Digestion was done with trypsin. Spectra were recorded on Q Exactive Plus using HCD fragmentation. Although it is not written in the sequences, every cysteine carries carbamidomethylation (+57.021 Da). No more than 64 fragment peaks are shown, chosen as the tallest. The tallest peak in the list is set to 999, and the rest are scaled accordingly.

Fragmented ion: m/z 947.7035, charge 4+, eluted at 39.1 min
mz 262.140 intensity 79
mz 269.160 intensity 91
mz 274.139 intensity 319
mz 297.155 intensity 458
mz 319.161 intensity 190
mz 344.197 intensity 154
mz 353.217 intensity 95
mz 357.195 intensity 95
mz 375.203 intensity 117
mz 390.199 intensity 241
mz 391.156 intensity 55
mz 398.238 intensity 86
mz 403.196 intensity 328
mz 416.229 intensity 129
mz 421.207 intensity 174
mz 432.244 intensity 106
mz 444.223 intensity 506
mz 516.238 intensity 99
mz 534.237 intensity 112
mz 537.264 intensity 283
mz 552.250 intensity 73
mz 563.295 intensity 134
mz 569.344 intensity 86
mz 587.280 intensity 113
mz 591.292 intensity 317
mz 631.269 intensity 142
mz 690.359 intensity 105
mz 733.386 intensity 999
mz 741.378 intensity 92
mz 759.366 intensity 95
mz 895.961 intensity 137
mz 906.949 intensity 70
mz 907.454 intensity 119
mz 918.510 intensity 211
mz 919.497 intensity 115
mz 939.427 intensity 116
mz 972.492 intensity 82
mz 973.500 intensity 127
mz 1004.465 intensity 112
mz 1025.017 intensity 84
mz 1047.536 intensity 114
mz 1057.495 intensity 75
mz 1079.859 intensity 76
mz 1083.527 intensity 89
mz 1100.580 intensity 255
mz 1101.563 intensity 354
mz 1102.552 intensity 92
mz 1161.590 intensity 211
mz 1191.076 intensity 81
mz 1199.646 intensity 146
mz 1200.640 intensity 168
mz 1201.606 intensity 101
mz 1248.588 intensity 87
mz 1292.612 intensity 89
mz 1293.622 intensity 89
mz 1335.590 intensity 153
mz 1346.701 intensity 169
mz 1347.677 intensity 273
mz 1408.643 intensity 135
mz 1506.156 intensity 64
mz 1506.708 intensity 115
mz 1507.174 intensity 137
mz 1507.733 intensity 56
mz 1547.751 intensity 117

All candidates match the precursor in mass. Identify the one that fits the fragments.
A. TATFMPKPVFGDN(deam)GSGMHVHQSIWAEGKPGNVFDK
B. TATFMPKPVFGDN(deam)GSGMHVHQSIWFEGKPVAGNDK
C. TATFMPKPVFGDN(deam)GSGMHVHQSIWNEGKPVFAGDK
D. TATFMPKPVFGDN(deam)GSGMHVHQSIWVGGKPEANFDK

Candidate C.

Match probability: 95%
Ion assignments: [(262.140, "y2"), (319.161, "y3"), (390.199, "y4"), (537.264, "y5"), (733.386, "y7"), (918.510, "y9"), (1047.536, "y10"), (1161.590, "y11"), (1347.677, "y12"), (906.949, "y16++"), (1025.017, "y18++"), (1191.076, "y22++"), (1248.588, "y23++"), (1004.465, "y28+++"), (274.139, "b3"), (421.207, "b4"), (552.250, "b5"), (973.500, "b9"), (1292.612, "b12"), (403.196, "b4-H2O"), (534.237, "b5-H2O"), (344.197, "PVF internal"), (357.195, "MPK internal"), (375.203, "VFAG internal"), (569.344, "PKPVF internal"), (587.280, "PVFAGD internal"), (631.269, "PVFGDN(deam) internal"), (907.454, "y16++ 13C"), (1293.622, "b12 13C")]